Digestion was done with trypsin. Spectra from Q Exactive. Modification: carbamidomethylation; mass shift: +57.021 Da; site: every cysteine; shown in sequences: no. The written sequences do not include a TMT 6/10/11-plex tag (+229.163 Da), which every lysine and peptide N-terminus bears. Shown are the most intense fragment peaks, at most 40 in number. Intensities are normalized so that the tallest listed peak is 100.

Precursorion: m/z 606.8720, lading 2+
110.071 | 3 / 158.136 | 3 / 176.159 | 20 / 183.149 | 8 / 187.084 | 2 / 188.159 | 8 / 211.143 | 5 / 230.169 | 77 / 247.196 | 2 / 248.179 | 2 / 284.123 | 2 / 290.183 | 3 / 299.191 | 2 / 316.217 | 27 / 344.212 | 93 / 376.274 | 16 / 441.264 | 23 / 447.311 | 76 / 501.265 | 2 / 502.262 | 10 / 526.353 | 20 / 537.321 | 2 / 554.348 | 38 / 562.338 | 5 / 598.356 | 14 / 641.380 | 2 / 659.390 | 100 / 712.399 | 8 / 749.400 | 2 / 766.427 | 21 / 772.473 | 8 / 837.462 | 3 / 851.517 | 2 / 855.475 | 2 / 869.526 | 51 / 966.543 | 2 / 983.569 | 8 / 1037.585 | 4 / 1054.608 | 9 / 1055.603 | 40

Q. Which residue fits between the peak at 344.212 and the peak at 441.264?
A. Gap of 97.052 observed, consistent with residue mass 97.053 for proline (P).

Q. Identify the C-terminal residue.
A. That is lysine (K).

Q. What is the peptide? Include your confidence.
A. NPLPDAK
How sure: high, 99%

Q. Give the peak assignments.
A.
659.390  y(4)
344.212  b(1)
230.169  whole tag
447.311  y(2)
869.526  y(6)
554.348  b(3)
316.217  a(1)
441.264  b(2)
766.427  b(5)
526.353  a(3)
376.274  y(1)
598.356  p-NH3^2+
772.473  y(5)
183.149  internal-PL-CO
562.338  y(3)
211.143  internal-PL
837.462  b(6)
851.517  y(6)-H2O
641.380  y(4)-H2O
284.123  internal-PDA
537.321  b(3)-NH3
749.400  b(5)-NH3

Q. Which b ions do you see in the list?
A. b1, b2, b3, b5 and b6.